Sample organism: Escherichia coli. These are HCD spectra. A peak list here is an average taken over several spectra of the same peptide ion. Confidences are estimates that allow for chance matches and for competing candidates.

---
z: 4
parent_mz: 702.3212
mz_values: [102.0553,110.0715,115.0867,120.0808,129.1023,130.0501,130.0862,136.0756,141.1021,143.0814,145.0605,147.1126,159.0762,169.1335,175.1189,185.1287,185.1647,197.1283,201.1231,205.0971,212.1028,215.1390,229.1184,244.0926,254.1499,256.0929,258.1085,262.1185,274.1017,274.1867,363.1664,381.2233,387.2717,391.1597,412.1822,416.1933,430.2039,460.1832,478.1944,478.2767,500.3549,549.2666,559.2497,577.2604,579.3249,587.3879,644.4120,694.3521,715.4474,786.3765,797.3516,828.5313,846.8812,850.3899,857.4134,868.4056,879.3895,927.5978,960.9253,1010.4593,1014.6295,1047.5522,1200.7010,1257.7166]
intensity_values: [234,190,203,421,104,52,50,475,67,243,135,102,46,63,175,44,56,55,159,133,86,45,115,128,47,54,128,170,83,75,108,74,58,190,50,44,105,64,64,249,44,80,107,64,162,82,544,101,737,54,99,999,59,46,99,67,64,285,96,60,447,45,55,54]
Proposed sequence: AADPN(deam)GFLVYFSDHGEEVYDTPPHK (90%)
Modifications: deamidation on N5; Chemical formula: C128H176N30O42; Monoisotopic mass: 2805.2558 Da; Explained intensity: 33%; Residues the ladder does not order: P4-L8, F11-V18, P23-H24
Fragment assignments:
102.0553	immonium E
110.0715	immonium H
115.0867	a2
120.0808	immonium F
129.1023	y1-H2O
130.0862	y1-NH3
136.0756	immonium Y
143.0814	b2
147.1126	y1
258.1085	b3
381.2233	y3
478.2767	y4
579.3249	y5
694.3521	y6
850.3899	y22(3+)
857.4134	y7
879.3895	y15(2+)
960.9253	y16(2+)
1010.4593	y17(2+)